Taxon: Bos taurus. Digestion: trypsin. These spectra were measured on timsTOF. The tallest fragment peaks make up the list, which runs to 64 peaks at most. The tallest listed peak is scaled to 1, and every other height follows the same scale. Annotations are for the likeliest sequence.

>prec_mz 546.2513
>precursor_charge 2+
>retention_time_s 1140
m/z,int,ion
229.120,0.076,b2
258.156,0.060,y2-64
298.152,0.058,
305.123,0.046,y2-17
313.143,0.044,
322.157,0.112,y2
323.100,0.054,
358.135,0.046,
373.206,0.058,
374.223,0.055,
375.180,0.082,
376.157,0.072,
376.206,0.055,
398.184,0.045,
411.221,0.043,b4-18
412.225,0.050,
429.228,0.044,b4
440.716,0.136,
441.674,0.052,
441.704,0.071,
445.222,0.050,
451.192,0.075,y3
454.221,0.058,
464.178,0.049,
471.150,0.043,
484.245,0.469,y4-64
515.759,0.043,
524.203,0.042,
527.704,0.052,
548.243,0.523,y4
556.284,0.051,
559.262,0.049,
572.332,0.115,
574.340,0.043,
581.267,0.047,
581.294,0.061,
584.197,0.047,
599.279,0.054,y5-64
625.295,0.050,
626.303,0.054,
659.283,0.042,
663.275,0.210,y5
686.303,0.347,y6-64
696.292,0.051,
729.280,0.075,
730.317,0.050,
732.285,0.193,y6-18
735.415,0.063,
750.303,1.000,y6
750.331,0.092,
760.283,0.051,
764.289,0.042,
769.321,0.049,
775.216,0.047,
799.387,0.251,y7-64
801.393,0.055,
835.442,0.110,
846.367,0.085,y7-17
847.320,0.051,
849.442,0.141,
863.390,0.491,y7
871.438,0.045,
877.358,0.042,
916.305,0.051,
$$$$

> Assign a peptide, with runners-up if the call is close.
EVLSDPEM[+15.9949]R
P(correct): 99%
Next best: n/a

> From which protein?
DnaJ homolog subfamily C member 3 (DNAJC3, Q27968), residues 447 to 455.

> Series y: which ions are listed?
y2, y3, y4, y5, y6 and y7.

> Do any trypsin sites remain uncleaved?
None.

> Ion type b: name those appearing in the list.
b2 and b4.